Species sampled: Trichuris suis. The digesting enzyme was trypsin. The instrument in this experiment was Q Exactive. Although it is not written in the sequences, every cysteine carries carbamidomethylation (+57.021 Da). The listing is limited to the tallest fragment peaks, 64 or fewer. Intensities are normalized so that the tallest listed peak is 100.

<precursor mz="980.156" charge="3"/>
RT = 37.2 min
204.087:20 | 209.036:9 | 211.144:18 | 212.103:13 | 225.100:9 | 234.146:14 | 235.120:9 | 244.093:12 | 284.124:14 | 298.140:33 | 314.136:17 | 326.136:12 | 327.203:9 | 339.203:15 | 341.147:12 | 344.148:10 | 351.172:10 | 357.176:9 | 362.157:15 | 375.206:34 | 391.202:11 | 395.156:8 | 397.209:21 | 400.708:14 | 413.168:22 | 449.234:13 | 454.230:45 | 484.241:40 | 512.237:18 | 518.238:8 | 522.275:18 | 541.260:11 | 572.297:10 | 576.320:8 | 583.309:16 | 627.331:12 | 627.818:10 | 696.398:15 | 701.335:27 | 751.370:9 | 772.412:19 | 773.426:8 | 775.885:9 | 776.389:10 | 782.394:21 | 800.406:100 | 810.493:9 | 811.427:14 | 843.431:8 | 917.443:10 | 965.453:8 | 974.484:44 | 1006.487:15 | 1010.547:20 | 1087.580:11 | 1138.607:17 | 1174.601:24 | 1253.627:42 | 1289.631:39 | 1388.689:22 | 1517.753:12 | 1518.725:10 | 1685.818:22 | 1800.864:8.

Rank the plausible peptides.
1) HSHPIEVPIQDPAEVDSIYDLVSYSK 99%

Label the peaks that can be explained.
211.14 = internal-PI | 225.10 = b2 | 234.15 = y2 | 235.12 = internal-HP | 244.09 = internal-QD | 284.12 = internal-DPA | 298.14 = internal-PAE | 339.20 = internal-PIQ | 341.15 = internal-QDP | 344.15 = b3-H2O | 351.17 = b6++ | 357.18 = internal-IQD | 362.16 = b3 | 397.21 = y3 | 400.71 = b7++ | 413.17 = internal-DPAE | 449.23 = b8++ | 454.23 = internal-PIQD | 484.24 = y4 | 512.24 = internal-PAEVD | 572.30 = b5 | 583.31 = y5 | 696.40 = y6 | 701.34 = b6 | 772.41 = a7 | 775.89 = b14++ | 776.39 = b14++ iso1 | 782.39 = b7-H2O | 800.41 = b7 | 811.43 = y7 | 843.43 = y15++ | 917.44 = b17-H2O++ | 974.48 = y8 | 1010.55 = b9 | 1087.58 = y9 | 1138.61 = b10 | 1174.60 = y10 | 1253.63 = b11 | 1289.63 = y11 | 1388.69 = y12 | 1517.75 = y13 | 1685.82 = y15 | 1800.86 = y16

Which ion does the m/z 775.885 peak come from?
The peak at m/z 775.885 comes from b14++, that is, the first 14 residues (HSHPIEVPIQDPAE), charge 2+.

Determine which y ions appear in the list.
y2, y3, y4, y5, y6, y7, y8, y9, y10, y11, y12, y13, y15 and y16.